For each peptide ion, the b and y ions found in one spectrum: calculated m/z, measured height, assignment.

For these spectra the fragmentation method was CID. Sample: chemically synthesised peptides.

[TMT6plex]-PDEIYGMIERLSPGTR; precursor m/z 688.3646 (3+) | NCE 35
259.140	10	y5++
276.167	10	y2
315.682	21	y6++
327.223	10	b1
333.188	21	y3
393.733	198	y7++
430.241	229	y4
442.250	479	b2
458.254	73	y8++
514.796	52	y9++
517.273	219	y5
571.292	364	b3
580.316	52	y10++
608.827	62	y11++
630.357	302	y6
690.359	21	y12++
717.368	250	b10++
746.901	385	y13++
773.910	83	b11++
786.458	73	y7
811.422	999	y14++
817.427	385	b12++
847.440	104	b5
865.953	125	b13++
868.935	94	y15++
894.464	187	b14++
904.461	312	b6
915.501	52	y8
944.987	500	b15++
1028.585	10	y9
1035.502	229	b7
1148.586	62	b8
1216.647	21	y11
1277.629	73	b9

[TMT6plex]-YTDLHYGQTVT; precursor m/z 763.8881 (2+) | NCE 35
430.229	149	b5++
505.262	21	y5
511.761	149	b6++
540.272	106	b7++
604.301	893	b8++
609.308	829	b3
654.825	659	b9++
668.325	191	y6
704.359	999	b10++
722.392	170	b4
805.384	64	y7
859.451	510	b5
918.468	361	y8
1022.514	340	b6
1079.536	85	b7
1207.594	21	b8

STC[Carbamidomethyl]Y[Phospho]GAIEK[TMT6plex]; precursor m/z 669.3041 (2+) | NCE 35
345.223	30	y4++
349.118	20	b3
373.734	10	y5++
376.276	519	y1
495.249	20	y6++
505.318	999	y2
575.264	390	y7++
592.147	120	b4
618.402	569	y3
625.788	100	y8++
649.169	80	b5
689.440	90	y4
720.206	120	b6
746.461	320	y5
833.290	300	b7
962.333	160	b8
989.491	110	y6

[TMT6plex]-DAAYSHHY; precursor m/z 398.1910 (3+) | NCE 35
182.081	170	y1
228.603	30	y3++
272.119	170	y4++
319.140	180	y2
345.197	160	b1
353.651	450	y5++
389.169	290	y6++
416.234	380	b2
424.688	130	y7++
437.716	40	b6++
456.199	160	y3
487.271	999	b3
506.246	250	b7++
543.231	500	y4
650.335	140	b4
706.294	180	y5
737.367	20	b5
874.426	40	b6

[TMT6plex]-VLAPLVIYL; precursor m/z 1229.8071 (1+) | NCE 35
442.323	291	b2
513.360	963	b3
610.413	73	b4
717.455	73	y6
723.497	454	b5
788.492	18	y7
822.565	999	b6
935.649	944	b7
1098.712	236	b8

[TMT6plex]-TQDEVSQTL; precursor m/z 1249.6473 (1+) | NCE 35
459.276	115	b2
574.303	999	b3
676.351	103	y6
703.346	723	b4
802.414	735	b5
889.446	253	b6
1017.505	356	b7
1118.553	172	b8

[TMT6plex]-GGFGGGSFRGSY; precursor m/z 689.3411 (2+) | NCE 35
269.113	30	y2
287.192	120	b1
326.135	10	y3
344.213	130	b2
482.236	50	y4
491.282	210	b3
517.738	40	y10++
526.777	999	b9++
548.303	160	b4
555.288	150	b10++
598.804	460	b11++
605.324	150	b5
629.304	60	y5
662.346	200	b6
716.336	40	y6
749.378	460	b7
773.358	80	y7
830.379	120	y8
887.401	340	y9
896.446	370	b8
1034.469	140	y10
1091.490	190	y11

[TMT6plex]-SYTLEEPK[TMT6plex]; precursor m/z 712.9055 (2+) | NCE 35
317.202	100	b1
376.276	160	y1
473.328	999	y2
480.266	140	b2
581.313	190	b3
602.371	170	y3
694.397	330	b4
731.414	170	y4
823.440	410	b5
844.498	150	y5
945.545	170	y6
952.482	779	b6
1049.535	40	b7
1108.609	110	y7

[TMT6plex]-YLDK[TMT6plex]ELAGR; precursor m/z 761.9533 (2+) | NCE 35
232.140	10	y2
303.178	10	y3
393.234	90	b1
416.262	210	y4
451.785	719	y6++
489.805	100	b4++
506.318	70	b2
509.298	50	y7++
545.304	40	y5
554.326	60	b5++
565.840	20	y8++
610.868	80	b6++
621.345	999	b3
646.387	230	b7++
674.897	120	b8++
902.562	919	y6
978.602	50	b4
1017.589	60	y7
1107.645	170	b5
1130.673	120	y8
1220.729	30	b6
1291.766	30	b7
1348.788	140	b8